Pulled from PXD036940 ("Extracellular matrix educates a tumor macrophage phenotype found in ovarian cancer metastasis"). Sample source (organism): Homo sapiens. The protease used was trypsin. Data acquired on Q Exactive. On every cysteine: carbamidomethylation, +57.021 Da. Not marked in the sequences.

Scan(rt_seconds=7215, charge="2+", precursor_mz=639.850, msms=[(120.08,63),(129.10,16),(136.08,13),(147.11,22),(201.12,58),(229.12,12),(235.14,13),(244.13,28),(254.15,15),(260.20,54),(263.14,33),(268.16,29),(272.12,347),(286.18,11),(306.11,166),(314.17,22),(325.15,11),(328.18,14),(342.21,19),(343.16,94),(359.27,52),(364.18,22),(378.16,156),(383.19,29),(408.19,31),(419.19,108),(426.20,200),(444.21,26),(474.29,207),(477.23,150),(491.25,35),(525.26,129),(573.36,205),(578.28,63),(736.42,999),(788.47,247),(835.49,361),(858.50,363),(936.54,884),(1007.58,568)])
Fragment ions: 129.10 (y1-H2O), 136.08 (immonium Y), 147.11 (y1), 201.12 (int TV), 235.14 (int VY-CO), 244.13 (a2), 260.20 (y2), 263.14 (int VY), 268.16 (int LAT-H2O), 272.12 (b2), 286.18 (int LAT), 314.17 (int VDV), 325.15 (b3-H2O), 328.18 (int DVL), 343.16 (b3), 359.27 (y3), 364.18 (int TVY), 378.16 (int YVD), 426.20 (b4-H2O), 444.21 (b4), 474.29 (y4), 477.23 (int VYVD), 525.26 (b5-H2O), 573.36 (y5), 736.42 (y6), 835.49 (y7), 936.54 (y8), 1007.58 (y9)
Top hit: (carb)-DLATVYVDVLK (0.80)
Precursor neutral mass: 1277.685 Da